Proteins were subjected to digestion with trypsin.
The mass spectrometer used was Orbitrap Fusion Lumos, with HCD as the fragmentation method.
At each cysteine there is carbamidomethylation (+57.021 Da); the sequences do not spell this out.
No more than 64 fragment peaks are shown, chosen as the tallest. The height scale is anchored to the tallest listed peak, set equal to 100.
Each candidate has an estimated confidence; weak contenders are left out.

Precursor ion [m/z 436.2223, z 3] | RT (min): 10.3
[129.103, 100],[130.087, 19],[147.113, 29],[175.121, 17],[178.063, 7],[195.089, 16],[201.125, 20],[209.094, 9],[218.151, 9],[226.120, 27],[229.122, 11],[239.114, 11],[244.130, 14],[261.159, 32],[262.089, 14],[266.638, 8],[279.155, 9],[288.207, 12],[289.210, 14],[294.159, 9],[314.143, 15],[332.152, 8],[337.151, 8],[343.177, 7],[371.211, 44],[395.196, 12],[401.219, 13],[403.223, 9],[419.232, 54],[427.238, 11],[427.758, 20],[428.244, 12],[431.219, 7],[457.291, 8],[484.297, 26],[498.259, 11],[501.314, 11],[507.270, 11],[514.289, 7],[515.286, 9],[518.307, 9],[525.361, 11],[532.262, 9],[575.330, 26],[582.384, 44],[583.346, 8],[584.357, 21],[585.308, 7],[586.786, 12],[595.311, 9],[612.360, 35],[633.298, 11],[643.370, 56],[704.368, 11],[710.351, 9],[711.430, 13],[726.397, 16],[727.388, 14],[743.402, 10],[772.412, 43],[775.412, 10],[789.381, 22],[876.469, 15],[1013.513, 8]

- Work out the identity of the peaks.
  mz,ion
129.103,a2
130.087,y1-NH3
147.113,y1
244.130,y2-NH3
261.159,y2
266.638,b5^2
279.155,y6-H2O^2
294.159,b3
332.152,internal GHH
395.196,b8^2
401.219,y4-H2O
403.223,a4
419.232,y4
431.219,b4
498.259,y10-H2O^2
518.307,y5
532.262,b5
575.330,y6
704.368,y7
775.412,y8
789.381,b8
1013.513,y10

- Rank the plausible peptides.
  VGHHTAEGVGTNK
Probability correct: 99%